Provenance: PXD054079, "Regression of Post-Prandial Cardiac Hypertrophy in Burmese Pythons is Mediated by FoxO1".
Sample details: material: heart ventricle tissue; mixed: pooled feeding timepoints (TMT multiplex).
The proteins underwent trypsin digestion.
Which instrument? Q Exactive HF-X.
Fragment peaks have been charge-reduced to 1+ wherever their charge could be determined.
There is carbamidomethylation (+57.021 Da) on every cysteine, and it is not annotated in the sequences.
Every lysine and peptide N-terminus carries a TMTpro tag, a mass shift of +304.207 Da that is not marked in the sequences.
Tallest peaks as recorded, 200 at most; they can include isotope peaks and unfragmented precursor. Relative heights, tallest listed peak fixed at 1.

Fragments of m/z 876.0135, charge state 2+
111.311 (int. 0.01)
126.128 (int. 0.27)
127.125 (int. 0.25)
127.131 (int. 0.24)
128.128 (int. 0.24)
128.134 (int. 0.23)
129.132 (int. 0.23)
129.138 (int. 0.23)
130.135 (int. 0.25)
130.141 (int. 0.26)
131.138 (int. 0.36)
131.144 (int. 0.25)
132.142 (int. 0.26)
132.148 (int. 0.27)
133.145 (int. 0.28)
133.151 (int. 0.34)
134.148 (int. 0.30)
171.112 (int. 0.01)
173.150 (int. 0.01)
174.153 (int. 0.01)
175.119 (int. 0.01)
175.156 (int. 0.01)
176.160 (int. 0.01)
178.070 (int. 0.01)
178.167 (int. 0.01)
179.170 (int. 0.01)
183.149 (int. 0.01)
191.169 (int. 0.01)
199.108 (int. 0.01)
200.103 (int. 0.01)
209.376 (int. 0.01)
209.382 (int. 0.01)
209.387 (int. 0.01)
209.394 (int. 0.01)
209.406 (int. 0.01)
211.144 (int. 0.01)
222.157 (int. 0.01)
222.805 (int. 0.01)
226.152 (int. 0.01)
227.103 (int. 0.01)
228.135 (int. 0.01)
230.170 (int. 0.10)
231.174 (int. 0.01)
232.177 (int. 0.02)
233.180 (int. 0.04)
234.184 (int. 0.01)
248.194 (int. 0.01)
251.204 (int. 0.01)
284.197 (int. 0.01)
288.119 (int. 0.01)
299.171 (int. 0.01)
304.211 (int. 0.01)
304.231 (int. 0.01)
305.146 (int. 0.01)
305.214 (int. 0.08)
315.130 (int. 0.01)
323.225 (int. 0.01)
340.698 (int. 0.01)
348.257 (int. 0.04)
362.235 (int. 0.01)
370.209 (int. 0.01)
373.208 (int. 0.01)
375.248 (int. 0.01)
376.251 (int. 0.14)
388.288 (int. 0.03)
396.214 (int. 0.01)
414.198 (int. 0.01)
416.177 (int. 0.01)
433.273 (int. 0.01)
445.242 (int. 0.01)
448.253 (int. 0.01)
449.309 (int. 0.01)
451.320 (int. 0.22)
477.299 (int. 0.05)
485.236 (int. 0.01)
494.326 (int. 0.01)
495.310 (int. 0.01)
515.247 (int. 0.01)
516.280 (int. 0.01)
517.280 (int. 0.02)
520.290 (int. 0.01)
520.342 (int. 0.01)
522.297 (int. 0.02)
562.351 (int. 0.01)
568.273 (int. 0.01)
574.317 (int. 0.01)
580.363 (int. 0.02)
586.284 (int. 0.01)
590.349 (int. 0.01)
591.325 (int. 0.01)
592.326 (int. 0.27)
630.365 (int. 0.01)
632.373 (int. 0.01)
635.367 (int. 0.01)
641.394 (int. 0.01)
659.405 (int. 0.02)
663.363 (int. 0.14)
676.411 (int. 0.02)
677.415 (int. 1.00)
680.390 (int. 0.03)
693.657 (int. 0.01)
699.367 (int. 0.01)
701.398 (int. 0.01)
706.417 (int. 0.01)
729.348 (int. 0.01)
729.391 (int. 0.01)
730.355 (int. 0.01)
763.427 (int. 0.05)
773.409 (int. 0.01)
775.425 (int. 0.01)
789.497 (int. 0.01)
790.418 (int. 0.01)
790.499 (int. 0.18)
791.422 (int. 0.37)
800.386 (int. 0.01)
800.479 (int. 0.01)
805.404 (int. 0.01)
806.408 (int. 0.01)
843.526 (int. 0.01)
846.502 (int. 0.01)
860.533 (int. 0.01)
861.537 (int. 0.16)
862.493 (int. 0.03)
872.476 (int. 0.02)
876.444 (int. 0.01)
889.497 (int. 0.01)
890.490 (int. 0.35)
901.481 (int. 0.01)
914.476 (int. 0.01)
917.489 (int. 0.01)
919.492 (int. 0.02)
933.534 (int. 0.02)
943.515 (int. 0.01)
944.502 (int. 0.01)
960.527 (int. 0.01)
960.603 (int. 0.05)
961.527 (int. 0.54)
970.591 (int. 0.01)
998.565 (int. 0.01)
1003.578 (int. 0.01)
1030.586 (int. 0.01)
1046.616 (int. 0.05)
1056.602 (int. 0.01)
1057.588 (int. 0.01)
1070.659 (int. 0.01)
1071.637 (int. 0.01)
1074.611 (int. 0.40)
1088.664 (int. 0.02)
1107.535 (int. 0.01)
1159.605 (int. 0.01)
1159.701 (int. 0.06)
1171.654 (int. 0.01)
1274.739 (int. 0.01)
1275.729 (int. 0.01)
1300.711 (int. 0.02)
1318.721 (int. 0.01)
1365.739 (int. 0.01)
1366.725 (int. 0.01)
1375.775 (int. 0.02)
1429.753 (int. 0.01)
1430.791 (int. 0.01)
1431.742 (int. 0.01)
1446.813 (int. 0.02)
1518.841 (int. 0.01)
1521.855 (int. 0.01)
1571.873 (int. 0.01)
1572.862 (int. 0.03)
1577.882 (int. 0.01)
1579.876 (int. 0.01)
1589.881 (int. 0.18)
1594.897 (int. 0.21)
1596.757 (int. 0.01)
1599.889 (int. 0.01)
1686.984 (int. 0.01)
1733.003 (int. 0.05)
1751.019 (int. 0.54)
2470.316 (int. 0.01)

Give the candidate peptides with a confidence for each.
ATDAQVALPEK - high, 99%

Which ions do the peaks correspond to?
126.128 tag reporter; 127.125 tag reporter; 127.131 tag reporter; 128.128 tag reporter; 128.134 tag reporter; 129.132 tag reporter; 129.138 tag reporter; 130.135 tag reporter; 130.141 tag reporter; 131.138 tag reporter; 131.144 tag reporter; 132.142 tag reporter; 132.148 tag reporter; 133.145 tag reporter; 133.151 tag reporter; 134.148 tag reporter; 171.112 int. VA; 183.149 int. LP-CO; 199.108 int. PE-CO; 200.103 int. AQ; 211.144 int. LP; 227.103 int. PE; 228.135 int. QV; 284.197 int. VAL; 288.119 int. TDA; 299.171 int. AQV; 305.214 whole tag; 315.130 int. DAQ; 348.257 a1; 370.209 int. AQVA; 376.251 b1; 414.198 int. DAQV; 416.177 int. TDAQ; 449.309 a2; 451.320 y1; 477.299 b2; 562.351 y2-H2O; 574.317 b3-H2O; 580.363 y2; 592.326 b3; 635.367 a4; 659.405 y3-H2O; 663.363 b4; 677.415 y3; 763.427 a5; 773.409 b5-H2O; 790.499 y4; 791.422 b5; 843.526 y5-H2O; 861.537 y5; 862.493 a6; 872.476 b6-H2O; 890.490 b6; 933.534 a7; 943.515 b7-H2O; 944.502 b7-NH3; 960.603 y6; 961.527 b7; 1046.616 a8; 1056.602 b8-H2O; 1057.588 b8-NH3; 1070.659 y7-H2O; 1071.637 y7-NH3; 1074.611 b8; 1088.664 y7; 1159.701 y8; 1171.654 b9; 1274.739 y9; 1300.711 b10; 1375.775 y10; 1751.019 precursor

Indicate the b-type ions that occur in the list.
b1, b2, b3, b4, b5, b6, b7, b8, b9 and b10.